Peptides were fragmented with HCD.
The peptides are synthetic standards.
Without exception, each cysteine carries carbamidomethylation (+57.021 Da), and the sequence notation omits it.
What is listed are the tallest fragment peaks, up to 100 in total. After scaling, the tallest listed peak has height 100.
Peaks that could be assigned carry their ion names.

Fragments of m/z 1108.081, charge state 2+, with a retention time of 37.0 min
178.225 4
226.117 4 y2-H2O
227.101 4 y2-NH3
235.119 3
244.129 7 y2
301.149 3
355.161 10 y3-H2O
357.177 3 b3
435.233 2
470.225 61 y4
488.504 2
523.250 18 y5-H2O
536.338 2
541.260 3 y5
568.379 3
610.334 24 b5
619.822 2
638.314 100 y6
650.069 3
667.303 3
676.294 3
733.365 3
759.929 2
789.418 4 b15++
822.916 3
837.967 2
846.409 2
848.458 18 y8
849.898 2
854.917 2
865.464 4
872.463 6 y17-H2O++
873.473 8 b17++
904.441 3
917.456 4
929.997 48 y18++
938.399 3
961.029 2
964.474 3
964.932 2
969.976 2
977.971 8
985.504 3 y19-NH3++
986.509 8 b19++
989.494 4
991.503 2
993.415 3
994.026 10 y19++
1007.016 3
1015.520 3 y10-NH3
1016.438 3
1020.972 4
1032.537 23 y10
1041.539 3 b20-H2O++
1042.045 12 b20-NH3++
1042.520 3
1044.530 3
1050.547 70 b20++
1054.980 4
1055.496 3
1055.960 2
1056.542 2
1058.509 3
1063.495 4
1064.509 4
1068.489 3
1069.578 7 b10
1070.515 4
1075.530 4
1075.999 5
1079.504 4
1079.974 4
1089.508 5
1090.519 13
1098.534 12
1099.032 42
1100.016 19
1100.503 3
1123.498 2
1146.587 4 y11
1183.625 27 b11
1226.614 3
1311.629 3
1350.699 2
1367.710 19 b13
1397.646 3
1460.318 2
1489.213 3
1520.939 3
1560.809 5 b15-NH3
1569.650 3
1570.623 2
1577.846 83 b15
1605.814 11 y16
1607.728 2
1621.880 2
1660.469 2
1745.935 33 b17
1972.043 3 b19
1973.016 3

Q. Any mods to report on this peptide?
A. No, none.

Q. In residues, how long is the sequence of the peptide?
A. 21 residues long.

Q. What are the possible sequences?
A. DIQPRPPPPANPSPIPAPEQP, almost certain